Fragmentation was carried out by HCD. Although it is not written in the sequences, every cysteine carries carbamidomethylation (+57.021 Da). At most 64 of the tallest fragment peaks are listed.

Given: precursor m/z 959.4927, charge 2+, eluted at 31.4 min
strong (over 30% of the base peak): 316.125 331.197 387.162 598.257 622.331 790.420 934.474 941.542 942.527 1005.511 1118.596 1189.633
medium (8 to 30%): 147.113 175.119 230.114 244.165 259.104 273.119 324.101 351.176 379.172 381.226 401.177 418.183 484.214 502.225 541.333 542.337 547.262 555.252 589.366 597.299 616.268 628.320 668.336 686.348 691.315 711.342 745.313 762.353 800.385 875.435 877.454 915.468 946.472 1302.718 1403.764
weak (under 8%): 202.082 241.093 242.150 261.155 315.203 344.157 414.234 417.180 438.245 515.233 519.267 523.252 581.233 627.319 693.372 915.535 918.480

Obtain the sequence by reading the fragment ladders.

Precursor m/z 959.4927, charge 2+, neutral mass 1916.971 Da.

From the C-terminus, the y series, with water plus one proton (19.018) as its origin:
y1 147.113: +128.095 = K
y2 244.165: +97.052 = P
y3 381.226: +137.061 = H
y4 438.245: +57.019 = G
y6 622.331: +184.086 = a mass that would fit P + S
y7 693.372: +71.041 = A
y8 790.420: +97.048 = P
y9 877.454: +87.034 = S
y10 934.474: +57.020 = G
y11 1005.511: +71.037 = A
y12 1118.596: +113.085 = L/I
y13 1189.633: +71.037 = A
y14 1302.718: +113.085 = L/I
y15 1403.764: +101.046 = T
Subtracting the last y ion from MH+: 514.21 = unidentified residues

The b ions, taken from the N-terminus, build up from a proton (1.007):
b2 202.082: +201.075 = a mass that would fit N + S
b3 259.104: +57.022 = G
b4 316.125: +57.021 = G
b5 387.162: +71.037 = A
b7 616.268: +229.106 = a mass that would fit Q + T
b9 800.385: +184.117 = a mass that would fit A + L/I

Between the cleavages of b 387.162 and y 1403.764, by the precursor mass: 128.06 = Q

Result: [gap 201.075]GGAQTLALAGSPA[gap 184.086]GHPK, incomplete where a mass is shown. L = Leu or Ile.

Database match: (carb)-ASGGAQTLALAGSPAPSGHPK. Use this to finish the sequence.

(carb)-AS accounts for the 201.075 gap (calc. 201.075).
PS accounts for the 184.086 gap (calc. 184.085).
The peptide's calculated mass is 1916.970 Da.

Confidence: almost certain
Labelled peaks: [(147.113, "y1 +K"), (244.165, "y2 +P"), (381.226, "y3 +H"), (438.245, "y4 +G"), (622.331, "y6 +PS"), (693.372, "y7 +A"), (790.420, "y8 +P"), (877.454, "y9 +S"), (934.474, "y10 +G"), (1005.511, "y11 +A"), (1118.596, "y12 +L"), (1189.633, "y13 +A"), (1302.718, "y14 +L"), (1403.764, "y15 +T"), (202.082, "b2 +(carb)-AS"), (259.104, "b3 +G"), (316.125, "b4 +G"), (387.162, "b5 +A"), (616.268, "b7 +QT"), (800.385, "b9 +LA"), (241.093, "b3-H2O"), (598.257, "b7-H2O"), (711.342, "b8-H2O"), (230.114, "internal QT"), (242.150, "internal LAG"), (273.119, "internal SGGA"), (379.172, "internal PSGH"), (414.234, "internal AQTL"), (547.262, "internal PAPSGH")]